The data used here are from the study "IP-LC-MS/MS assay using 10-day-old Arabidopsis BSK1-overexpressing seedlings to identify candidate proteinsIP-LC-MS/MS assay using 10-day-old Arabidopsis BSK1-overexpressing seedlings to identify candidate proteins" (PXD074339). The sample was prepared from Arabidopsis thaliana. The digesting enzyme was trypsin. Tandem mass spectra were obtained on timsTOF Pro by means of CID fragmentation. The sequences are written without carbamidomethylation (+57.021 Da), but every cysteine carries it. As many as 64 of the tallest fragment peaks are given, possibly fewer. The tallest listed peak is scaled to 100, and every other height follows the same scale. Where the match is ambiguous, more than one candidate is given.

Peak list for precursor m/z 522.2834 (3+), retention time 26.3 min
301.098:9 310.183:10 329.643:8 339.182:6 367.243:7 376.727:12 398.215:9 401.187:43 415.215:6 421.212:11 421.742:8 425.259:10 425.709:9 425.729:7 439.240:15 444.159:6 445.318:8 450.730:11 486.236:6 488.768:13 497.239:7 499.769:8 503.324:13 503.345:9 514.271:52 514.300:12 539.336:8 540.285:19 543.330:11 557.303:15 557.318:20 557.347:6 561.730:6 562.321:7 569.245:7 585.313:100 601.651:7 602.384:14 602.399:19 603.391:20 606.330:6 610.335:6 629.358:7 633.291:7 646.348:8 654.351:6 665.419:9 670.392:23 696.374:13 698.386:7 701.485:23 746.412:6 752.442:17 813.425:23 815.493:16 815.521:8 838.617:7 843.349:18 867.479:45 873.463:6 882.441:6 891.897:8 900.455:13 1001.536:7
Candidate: REDLALDSVKQYK
Posterior probability: 0.90
Modified residues: none; Chemical formula: C68H113N19O23; Theoretical neutral mass: 1563.8257 Da; Error: +1.7 ppm; Bonds covered: 7 of 12; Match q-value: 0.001; Order not fixed by the main ion series: R1-D3, V9-Q11, Y12-K13
Assigned peaks:
| m/z | ion |
|---|---|
| 310.183 | y2 |
| 665.419 | y5 |
| 752.442 | y6 |
| 376.727 | y6^2+ |
| 867.479 | y7 |
| 401.187 | b3 |
| 514.271 | b4 |
| 585.313 | b5 |
| 698.386 | b6 |
| 813.425 | b7 |
| 900.455 | b8 |
| 450.730 | b8^2+ |
| 421.212 | y3-NH3 |
| 425.729 | y7-NH3^2+ |
| 696.374 | y12-NH3^2+ |
| 497.239 | b4-NH3 |
| 398.215 | b7-H2O^2+ |
| 882.441 | b8-H2O |